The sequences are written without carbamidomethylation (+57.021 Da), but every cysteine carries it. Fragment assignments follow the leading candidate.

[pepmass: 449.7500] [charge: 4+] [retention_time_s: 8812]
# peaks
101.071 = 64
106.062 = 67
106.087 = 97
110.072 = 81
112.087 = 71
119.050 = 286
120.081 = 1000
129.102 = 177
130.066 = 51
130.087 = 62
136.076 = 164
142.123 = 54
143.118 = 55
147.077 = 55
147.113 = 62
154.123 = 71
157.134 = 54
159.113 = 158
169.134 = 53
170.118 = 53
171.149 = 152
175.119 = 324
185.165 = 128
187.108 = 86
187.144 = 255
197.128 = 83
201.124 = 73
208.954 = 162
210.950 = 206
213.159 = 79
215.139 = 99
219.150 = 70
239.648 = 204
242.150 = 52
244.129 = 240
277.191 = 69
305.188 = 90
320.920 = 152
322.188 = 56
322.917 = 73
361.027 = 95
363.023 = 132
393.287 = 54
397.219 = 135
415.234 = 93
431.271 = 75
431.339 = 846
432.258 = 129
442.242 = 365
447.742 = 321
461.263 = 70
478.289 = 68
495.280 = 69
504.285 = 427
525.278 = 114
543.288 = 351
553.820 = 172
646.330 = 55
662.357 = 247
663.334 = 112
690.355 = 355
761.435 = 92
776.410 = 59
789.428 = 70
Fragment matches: 112.087 -> Imm-R-NH3, 120.081 -> Imm-F, 175.119 -> y1+, 185.165 -> VL-CO internal, 187.144 -> LT-CO internal, 197.128 -> LT-H2O internal, 201.124 -> LS internal, 213.159 -> VL internal, 215.139 -> LT internal, 239.648 -> y3++, 397.219 -> y6++, 442.242 -> b4+, 447.742 -> y7++, 461.263 -> y3-NH3+, 478.289 -> y3+, 495.280 -> y8-H2O++, 504.285 -> y8++, 525.278 -> b5-H2O+, 543.288 -> b5+, 553.820 -> y9++, 662.357 -> a6+, 690.355 -> b6+, 761.435 -> a7+, 776.410 -> y6-NH3+, 789.428 -> b7+
Sequence: RLGDTFVLTLSDFRR - very high, 99%
PTMs: none
Theoretical neutral mass: 1794.9741 Da
Mass error: -1.8 ppm
From protein: T-cell surface glycoprotein CD8 alpha chain (CD8A, P01732)
Organism: Homo sapiens
Neutral mass: 1794.971 Da

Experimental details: The biological source of the sample is Homo sapiens. Sample details: material: peripheral blood mononuclear cells; treatment: inflammatory stimulation plus dexamethasone; extract: cytoplasmic proteins. The proteins underwent trypsin digestion. Fragmentation technique: HCD.